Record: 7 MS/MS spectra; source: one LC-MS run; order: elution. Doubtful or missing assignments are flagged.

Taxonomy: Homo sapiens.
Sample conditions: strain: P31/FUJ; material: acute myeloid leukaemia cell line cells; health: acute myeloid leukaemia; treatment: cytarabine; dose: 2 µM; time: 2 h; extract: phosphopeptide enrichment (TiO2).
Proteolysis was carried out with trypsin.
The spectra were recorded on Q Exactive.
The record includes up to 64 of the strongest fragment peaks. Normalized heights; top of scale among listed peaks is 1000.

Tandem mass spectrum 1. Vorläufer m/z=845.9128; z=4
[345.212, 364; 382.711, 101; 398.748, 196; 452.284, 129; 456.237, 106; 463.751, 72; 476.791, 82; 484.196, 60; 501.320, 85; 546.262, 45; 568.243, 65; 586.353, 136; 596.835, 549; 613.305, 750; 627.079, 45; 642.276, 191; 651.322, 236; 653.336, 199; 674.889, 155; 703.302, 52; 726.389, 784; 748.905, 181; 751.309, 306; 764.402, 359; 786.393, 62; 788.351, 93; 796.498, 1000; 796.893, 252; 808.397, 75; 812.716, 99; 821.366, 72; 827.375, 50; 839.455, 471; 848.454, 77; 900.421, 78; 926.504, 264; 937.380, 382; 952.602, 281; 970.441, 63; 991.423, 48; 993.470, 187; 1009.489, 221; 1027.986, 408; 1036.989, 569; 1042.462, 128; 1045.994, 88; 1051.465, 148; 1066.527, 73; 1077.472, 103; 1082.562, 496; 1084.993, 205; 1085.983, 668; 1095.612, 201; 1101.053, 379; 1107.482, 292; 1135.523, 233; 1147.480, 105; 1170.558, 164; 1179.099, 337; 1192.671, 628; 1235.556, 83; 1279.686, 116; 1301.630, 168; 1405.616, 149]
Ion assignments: 796.498 (y7) | 726.389 (b8) | 613.305 (b7) | 1085.983 (b22-H2O++) | 1192.671 (y12) | 596.835 (y12++) | 1082.562 (b12-H3PO4) | 1101.053 (y22++) | 345.212 (y3) | 926.504 (b10) | 1095.612 (y11) | 398.748 (y7++) | 1051.465 (b21++) | 586.353 (y5) | 452.284 (internal QPLL) | 1042.462 (b21-H2O++) | 1279.686 (y13) | 456.237 (y4-NH3) | 1045.994 (b22-H3PO4++) | 463.751 (b10++)
Leading candidate: RGAAAADLLSSS[Phospho]PESQHGGTQSPGGGQPLLQPTK (leaning, 65%) / RGAAAADLLSS[Phospho]SPESQHGGTQSPGGGQPLLQPTK (doubtful, 15%) / other (doubtful, 20%)

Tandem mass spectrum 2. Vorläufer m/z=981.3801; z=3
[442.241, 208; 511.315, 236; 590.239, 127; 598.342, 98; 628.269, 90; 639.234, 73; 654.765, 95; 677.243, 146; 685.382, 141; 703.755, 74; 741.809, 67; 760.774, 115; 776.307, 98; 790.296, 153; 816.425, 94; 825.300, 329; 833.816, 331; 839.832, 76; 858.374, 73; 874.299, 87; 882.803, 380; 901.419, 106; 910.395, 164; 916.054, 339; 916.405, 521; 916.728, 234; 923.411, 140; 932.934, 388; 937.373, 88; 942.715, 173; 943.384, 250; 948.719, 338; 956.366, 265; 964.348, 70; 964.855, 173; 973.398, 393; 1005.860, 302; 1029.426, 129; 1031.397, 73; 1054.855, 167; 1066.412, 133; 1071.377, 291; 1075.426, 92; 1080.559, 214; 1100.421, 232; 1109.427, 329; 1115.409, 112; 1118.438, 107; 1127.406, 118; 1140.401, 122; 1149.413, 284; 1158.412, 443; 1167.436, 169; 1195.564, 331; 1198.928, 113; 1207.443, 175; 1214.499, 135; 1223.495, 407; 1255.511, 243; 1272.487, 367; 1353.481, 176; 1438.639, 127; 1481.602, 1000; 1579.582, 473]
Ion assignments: 973.398 (b9-H3PO4) | 882.803 (b15-H3PO4++) | 1272.487 (b22-H3PO4++) | 948.719 (prec-H3PO4+++) | 1195.564 (y11) | 825.300 (b7) | 1071.377 (b9) | 956.366 (b8) | 511.315 (y5) | 1080.559 (y10) | 442.241 (b4) | 1167.436 (y20++) | 1054.855 (b17-H2O++) | 685.382 (y7) | 1438.639 (y13) | 760.774 (b13-H3PO4++) | 1115.409 (y19-NH3++) | 816.425 (y8) | 874.299 (b14++) | 703.755 (b12-H3PO4++) | 858.374 (b8-H3PO4) | 639.234 (b11-H3PO4++) | 964.348 (b16-H3PO4++)
Leading candidate: GRLDS[Phospho]SEMDHS[Phospho]ENEDYTMSSPLPGK (tentative, 60%) / GRLDSS[Phospho]EMDHS[Phospho]ENEDYTMSSPLPGK (tentative, 40%)

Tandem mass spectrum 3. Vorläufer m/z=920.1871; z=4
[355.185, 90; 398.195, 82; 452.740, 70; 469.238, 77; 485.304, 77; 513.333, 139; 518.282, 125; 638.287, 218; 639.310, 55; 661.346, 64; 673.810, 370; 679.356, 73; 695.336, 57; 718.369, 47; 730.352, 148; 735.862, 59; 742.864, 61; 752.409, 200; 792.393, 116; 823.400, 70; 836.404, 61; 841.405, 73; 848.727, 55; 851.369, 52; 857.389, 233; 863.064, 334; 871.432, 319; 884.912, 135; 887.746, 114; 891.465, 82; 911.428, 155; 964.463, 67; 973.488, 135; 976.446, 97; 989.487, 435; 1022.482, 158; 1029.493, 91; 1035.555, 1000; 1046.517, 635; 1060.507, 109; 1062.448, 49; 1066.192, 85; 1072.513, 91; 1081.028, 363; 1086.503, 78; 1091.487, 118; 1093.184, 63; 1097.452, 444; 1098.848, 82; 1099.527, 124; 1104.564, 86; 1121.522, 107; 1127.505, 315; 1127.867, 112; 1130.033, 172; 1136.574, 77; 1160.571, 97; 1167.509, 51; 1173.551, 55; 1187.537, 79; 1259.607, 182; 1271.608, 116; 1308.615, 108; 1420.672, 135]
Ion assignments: 1035.555 (y9) | 1081.028 (y19-H3PO4++) | 1130.033 (y19++) | 1022.482 (y17++) | 884.912 (y15++) | 973.488 (y17-H3PO4++) | 518.282 (y9++) | 1271.608 (b12-NH3) | 1121.522 (y19-NH3++) | 1160.571 (b11) | 1104.564 (y10-H3PO4) | 1086.503 (y18++) | 841.405 (y14++) | 679.356 (internal PLMIHS) | 735.862 (y13-H3PO4++)
Leading candidate: EAPSPLMIHSPQMSQFQSLTHQS[Phospho]PPQQNVQPK (leaning, 75%) / EAPSPLMIHSPQMSQFQSLT[Phospho]HQSPPQQNVQPK (doubtful, 15%)

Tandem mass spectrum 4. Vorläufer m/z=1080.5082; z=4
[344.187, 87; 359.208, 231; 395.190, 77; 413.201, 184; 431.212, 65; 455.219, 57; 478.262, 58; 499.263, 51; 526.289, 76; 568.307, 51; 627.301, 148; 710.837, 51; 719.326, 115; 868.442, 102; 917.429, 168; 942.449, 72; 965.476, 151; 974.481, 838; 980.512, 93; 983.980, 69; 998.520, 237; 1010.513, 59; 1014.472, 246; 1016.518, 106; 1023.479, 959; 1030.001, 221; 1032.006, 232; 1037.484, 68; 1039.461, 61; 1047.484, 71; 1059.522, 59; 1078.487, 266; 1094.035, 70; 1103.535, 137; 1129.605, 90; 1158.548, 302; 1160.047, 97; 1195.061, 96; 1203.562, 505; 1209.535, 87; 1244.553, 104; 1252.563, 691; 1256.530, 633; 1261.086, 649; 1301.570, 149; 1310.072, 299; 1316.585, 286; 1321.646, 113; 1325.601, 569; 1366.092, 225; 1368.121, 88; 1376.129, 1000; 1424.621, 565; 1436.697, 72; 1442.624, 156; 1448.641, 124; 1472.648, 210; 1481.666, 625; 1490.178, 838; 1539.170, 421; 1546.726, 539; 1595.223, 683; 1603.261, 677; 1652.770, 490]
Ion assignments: 1376.129 (y25-H3PO4++) | 1023.479 (y18++) | 974.481 (y18-H3PO4++) | 1490.178 (y27-H3PO4++) | 1252.563 (y22++) | 1603.261 (y29-H3PO4++) | 1261.086 (y23-H3PO4++) | 1481.666 (y26++) | 1325.601 (y24-H3PO4++) | 1546.726 (y28-H3PO4++) | 1203.562 (y22-H3PO4++) | 1652.770 (y30-H3PO4++) | 1539.170 (y27++) | 1310.072 (y23++) | 1078.487 (y19-H2O++) | 1014.472 (y18-H2O++) | 998.520 (b10-H2O) | 359.208 (y3) | 1366.092 (y24-NH3++) | 1472.648 (y26-H2O++) | 413.201 (b4-H2O) | 917.429 (y16++) | 1301.570 (y23-NH3++) | 627.301 (internal PDSLVD) | 1321.646 (y12-H3PO4) | 1016.518 (b10) | 868.442 (y16-H3PO4++) | 1160.047 (y21-H3PO4++) | 1129.605 (b11) | 344.187 (b3) | 526.289 (b5-H2O) | 942.449 (y9-H3PO4) | 1436.697 (y13-H3PO4) | 431.212 (b4) | 499.263 (y5-H3PO4)
Leading candidate: IETSIGQSTVIIDLTEDSNEQPDSLVDHNKLNSEAS[Phospho]PSR (fairly confident, 85%) / IETSIGQSTVIIDLTEDSNEQPDSLVDHNKLNS[Phospho]EASPSR (doubtful, 10%)

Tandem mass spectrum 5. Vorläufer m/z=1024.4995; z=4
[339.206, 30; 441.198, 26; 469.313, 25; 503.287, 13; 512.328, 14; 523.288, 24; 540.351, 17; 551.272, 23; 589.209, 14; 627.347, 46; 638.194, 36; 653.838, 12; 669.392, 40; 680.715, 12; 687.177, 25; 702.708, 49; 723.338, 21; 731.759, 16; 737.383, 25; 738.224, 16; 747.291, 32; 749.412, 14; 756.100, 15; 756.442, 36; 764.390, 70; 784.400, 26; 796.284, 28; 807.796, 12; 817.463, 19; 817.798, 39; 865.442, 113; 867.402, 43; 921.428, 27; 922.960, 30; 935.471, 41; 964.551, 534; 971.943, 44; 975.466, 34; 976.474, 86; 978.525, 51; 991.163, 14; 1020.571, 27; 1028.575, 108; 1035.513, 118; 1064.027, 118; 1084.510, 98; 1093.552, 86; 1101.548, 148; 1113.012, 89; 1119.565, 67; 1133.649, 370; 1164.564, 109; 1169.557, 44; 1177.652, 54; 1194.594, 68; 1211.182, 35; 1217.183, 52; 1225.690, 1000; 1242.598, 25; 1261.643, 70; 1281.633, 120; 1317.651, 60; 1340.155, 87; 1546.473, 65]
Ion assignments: 1101.548 (b12-H2O) | 1035.513 (y19-H3PO4++) | 1064.027 (y20-H3PO4++) | 1084.510 (y19++) | 1113.012 (y20++) | 976.474 (y8) | 764.390 (y6) | 1119.565 (b12) | 1317.651 (b14) | 1169.557 (y21++) | 971.943 (y17++) | 935.471 (b10) | 922.960 (y17-H3PO4++) | 921.428 (y16++) | 441.198 (internal PVED) | 737.383 (b8) | 1242.598 (y23-H3PO4++) | 551.272 (b6-H2O) | 723.338 (y19+++)
Leading candidate: LAEAPSPAPTPSPTPVEDLGPQTSTSPGRLS[Phospho]PDFAEELR (tentative, 60%) / LAEAPSPAPTPSPTPVEDLGPQTSTS[Phospho]PGRLSPDFAEELR (doubtful, 20%) / other (doubtful, 20%)

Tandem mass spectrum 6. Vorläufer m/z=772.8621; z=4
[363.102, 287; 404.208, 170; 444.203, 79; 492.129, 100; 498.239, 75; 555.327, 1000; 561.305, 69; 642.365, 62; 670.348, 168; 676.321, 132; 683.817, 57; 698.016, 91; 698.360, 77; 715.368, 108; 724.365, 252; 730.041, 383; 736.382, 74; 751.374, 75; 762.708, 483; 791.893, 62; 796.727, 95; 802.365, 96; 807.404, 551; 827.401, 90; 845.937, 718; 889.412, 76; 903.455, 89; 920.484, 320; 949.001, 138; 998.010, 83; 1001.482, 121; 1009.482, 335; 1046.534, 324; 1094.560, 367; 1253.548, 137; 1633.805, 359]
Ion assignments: 555.327 (y5) | 845.937 (y15++) | 807.404 (y7) | 762.708 (y20+++) | 1094.560 (y20-H3PO4++) | 920.484 (y8) | 363.102 (b3) | 404.208 (y7++) | 670.348 (y6) | 949.001 (y17-H3PO4++) | 698.016 (y18+++) | 903.455 (y8-NH3)
Leading candidate: SC[Carbamidomethyl]DEPLTPPPHS[Phospho]PTSMLQLIHDPVSPR (leaning, 80%) / SC[Carbamidomethyl]DEPLT[Phospho]PPPHSPTSMLQLIHDPVSPR (doubtful, 5%) / other (doubtful, 15%)

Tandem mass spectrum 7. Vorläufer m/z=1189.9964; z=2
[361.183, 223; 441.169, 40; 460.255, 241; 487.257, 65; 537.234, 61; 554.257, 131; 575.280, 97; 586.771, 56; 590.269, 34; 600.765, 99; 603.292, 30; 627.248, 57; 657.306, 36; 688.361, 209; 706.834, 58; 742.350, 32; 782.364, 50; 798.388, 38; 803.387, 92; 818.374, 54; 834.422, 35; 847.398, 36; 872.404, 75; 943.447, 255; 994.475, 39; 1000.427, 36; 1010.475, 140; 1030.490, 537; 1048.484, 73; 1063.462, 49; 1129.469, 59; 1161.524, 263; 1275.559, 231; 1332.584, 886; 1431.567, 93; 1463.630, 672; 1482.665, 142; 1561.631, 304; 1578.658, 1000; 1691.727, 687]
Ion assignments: 1578.658 (y15-H3PO4) | 1332.584 (y13-H3PO4) | 1691.727 (y16-H3PO4) | 1463.630 (y14-H3PO4) | 1030.490 (y10-H3PO4) | 1561.631 (y14) | 1161.524 (y11-H3PO4) | 943.447 (y9-H3PO4) | 460.255 (y4) | 1275.559 (y12-H3PO4) | 361.183 (y3) | 688.361 (y6) | 575.280 (y5) | 803.387 (y7) | 872.404 (y8-H3PO4) | 818.374 (b8) | 590.269 (b6)
Leading candidate: SQSSSLLDMGNMSAS[Phospho]DLDVADR (fairly confident, 95%)